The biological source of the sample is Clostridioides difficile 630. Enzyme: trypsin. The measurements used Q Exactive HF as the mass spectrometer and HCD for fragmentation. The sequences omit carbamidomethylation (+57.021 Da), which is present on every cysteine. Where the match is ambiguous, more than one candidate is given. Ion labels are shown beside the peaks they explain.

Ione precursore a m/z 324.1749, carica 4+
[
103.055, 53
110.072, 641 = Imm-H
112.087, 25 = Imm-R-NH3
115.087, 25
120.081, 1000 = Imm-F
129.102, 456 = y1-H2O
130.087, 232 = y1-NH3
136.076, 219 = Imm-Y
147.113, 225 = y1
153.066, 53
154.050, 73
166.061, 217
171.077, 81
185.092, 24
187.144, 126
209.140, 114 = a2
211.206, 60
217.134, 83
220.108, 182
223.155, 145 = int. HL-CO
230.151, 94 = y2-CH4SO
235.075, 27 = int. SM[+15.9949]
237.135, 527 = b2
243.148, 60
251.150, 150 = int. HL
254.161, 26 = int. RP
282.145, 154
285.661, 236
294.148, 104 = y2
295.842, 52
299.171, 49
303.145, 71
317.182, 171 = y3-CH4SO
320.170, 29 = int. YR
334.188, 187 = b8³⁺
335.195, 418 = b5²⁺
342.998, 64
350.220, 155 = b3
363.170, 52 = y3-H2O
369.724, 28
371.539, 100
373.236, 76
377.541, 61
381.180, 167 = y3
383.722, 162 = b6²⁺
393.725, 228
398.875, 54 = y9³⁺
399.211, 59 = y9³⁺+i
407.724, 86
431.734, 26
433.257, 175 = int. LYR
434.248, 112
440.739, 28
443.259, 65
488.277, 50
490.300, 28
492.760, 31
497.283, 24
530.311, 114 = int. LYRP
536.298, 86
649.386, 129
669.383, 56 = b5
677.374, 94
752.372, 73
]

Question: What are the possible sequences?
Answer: VHLYRPFSM[+15.9949]K
Estimated probability: 99%

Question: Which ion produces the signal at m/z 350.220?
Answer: What appears at m/z 350.220 is b3, namely the first 3 residues (VHL), charge 1+.

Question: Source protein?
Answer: Pyruvate:ferredoxin oxidoreductase (pfo, Q183B6), residues 302 to 311.

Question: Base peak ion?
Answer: The identity of the m/z 120.081 peak is Imm-F: the immonium ion of phenylalanine.